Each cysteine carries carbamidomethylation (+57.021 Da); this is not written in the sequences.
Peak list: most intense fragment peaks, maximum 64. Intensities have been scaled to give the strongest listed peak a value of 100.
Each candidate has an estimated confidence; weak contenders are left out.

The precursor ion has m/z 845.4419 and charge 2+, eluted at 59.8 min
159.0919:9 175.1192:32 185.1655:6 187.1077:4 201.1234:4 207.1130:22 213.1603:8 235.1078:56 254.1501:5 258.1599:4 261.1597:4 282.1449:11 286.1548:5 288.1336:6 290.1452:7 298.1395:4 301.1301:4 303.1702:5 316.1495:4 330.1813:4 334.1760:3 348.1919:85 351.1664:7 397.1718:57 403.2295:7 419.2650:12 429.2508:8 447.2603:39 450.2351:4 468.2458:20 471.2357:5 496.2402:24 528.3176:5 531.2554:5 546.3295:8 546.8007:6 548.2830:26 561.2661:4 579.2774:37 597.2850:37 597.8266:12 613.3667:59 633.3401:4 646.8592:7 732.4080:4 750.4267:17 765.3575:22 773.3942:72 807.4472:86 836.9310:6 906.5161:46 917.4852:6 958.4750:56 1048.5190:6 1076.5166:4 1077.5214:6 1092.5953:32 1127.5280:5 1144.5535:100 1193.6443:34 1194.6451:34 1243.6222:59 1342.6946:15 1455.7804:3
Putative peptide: SFLVVWNAPQPFER - confident
Modifications: none
Chemical formula: C81H116N20O20
Theoretical neutral mass: 1688.8675 Da
Mass error: +1.0 ppm
Share of listed intensity explained: 52%
Bonds covered: 8 of 13
From protein: Slr1940 protein (slr1940, P74500)
Position in protein: 298-311
Matched peaks: 159.09 [imm W]; 175.12 [y1+]; 185.17 [internal LV-CO]; 207.11 [a2+]; 213.16 [internal LV]; 235.11 [b2+]; 261.16 [internal FL]; 286.15 [y2-H2O+]; 301.13 [internal WN]; 330.18 [b3-H2O+]; 348.19 [b3+]; 419.27 [a4+]; 429.25 [b4-H2O+]; 447.26 [b4+]; 471.24 [internal VWNA]; 528.32 [b5-H2O+]; 531.26 [y4-NH3+]; 546.33 [b5+]; 548.28 [y4+]; 732.41 [b6+]; 773.39 [y6+]; 836.93 [p-NH3++]; 917.49 [b8+]; 958.48 [y8+]; 1127.53 [y9-NH3+]; 1144.55 [y9+]; 1243.62 [y10+]; 1342.69 [y11+]; 1455.78 [y12+]

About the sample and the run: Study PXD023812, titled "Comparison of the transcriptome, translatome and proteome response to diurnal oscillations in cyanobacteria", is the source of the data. Sample from Synechocystis sp. PCC 6803 substr. GT-I. Conditions of this sample: strain: PCC 6803 substrain GT-I; material: cells; medium: BG-11; setting: turbidostat photobioreactor, artificial day-night light regime, 7% CO2. The protease here was trypsin. Acquisition: HCD on Q Exactive HF.